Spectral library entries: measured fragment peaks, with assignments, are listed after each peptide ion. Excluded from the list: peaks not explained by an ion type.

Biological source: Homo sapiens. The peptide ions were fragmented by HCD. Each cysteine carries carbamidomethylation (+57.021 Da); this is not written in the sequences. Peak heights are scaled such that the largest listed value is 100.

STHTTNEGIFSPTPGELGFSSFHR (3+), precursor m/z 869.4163
199.108 14 internal PT
284.125 25 internal PGE
286.140 15 internal SPT
397.208 6 internal PGEL
617.305 84 y(11)(2+)
633.313 25 y(5)
716.354 14 y(13)(2+)
780.382 17 y(6)
828.346 35 b(8)
837.402 52 y(7)
913.443 16 a(9)
941.430 51 b(9)
950.482 35 y(8)
1079.530 17 y(9)
1088.503 27 b(10)
1136.557 14 y(10)
1157.519 24 b(11)-H2O
1175.536 28 b(11)
1233.599 100 y(11)
1334.635 14 y(12)
1355.644 12 b(13)-H2O
1356.628 7 b(13)-NH3
1373.645 20 b(13)
1431.699 42 y(13)
1518.737 8 y(14)
Assignment confidence: confident

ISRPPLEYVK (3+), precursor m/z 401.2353
129.102 8 y(1)-H2O
130.086 10 y(1)-NH3
136.076 12 imm(Y)
147.113 17 y(1)
173.128 2 a(2)
201.123 1 b(2)
227.642 2 b(4)(2+)
228.170 1 y(2)-H2O
244.140 6 internal SR
246.180 8 y(2)
265.117 2 internal EY-CO
276.168 3 b(5)(2+)
293.113 2 internal EY
357.225 3 b(3)
409.243 7 y(3)
423.240 2 y(7)(2+)
437.238 1 internal PPLE
454.276 3 b(4)
501.291 6 y(8)(2+)
520.277 3 y(4)-H2O
523.336 2 a(5)
535.802 3 y(9)-H2O(2+)
538.287 6 y(4)
544.808 100 y(9)(2+)
551.328 4 b(5)
600.302 1 internal PPLEY
651.370 2 y(5)
664.417 1 b(6)
699.372 1 internal PPLEYV
748.427 2 y(6)
793.454 3 b(7)
827.464 1 y(7)-H2O
845.469 13 y(7)
956.515 1 b(8)
Assignment confidence: confident